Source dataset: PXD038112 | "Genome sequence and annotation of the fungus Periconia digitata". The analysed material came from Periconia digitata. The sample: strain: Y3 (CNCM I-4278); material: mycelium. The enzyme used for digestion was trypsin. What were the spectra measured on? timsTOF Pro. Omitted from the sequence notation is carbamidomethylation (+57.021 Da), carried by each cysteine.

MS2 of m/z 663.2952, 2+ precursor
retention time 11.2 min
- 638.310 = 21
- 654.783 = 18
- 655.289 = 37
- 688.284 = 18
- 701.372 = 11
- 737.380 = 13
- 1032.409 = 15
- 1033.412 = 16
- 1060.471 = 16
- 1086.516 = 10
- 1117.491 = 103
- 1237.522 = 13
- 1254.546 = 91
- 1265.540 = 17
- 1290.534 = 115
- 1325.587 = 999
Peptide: AHGCYVSEQFK - high, 99%
Mods: only the fixed ones | Molecular formula: C58H84N16O18S | Calculated mass: 1324.5870 Da | Precursor mass error: -8.4 ppm | Intensity explained: 88% | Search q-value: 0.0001 | From protein: Alanine--tRNA ligase (ALA1, A0A9W4U9F2) | Protein positions: 999-1009 | Species: Periconia digitata | Residues whose order the peaks leave open: C4-Y5, S7-Q9, F10-K11
Peak labels:
638.310: y5
737.380: y6 +V
1060.471: y8 +CY
1117.491: y9 +G
1254.546: y10 +H
688.284: b6
1032.409: b9 +SEQ
1237.522: y10-NH3
654.783: parent-NH3^2
1325.587: parent
1033.412: b9 13C